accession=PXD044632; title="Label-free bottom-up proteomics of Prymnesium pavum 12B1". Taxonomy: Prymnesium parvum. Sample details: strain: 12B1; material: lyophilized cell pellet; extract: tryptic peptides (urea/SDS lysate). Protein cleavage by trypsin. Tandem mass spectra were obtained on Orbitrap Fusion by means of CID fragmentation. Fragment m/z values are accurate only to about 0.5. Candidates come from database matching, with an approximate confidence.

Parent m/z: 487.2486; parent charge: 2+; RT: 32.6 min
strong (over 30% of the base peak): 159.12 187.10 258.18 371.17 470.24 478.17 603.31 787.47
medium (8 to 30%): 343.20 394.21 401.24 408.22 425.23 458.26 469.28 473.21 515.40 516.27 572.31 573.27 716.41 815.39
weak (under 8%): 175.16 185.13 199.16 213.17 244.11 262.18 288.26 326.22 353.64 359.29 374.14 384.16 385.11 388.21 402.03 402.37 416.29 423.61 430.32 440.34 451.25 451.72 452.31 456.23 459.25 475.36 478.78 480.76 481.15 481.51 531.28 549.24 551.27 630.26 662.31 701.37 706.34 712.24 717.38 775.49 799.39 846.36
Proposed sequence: SVAISDPER (0.99)
PTMs: none
Formula: C40H68N12O16
Calculated mass: 972.4876 Da
Bonds covered: 6 of 8
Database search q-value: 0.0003
Order taken from the database: S1-V2, P7-E8
Peak annotations:
y7 787.47
y5 603.31
p-H2O++ 478.17
b4 371.17
a2 159.12
b2 187.10
b3 258.18
y6 716.41
y4 516.27
b5 458.26
y7++ 394.21
y3 401.24
y1 175.16
b5 isotope 459.25
a5 430.32
b5-H2O 440.34
b8 799.39
y6 isotope 717.38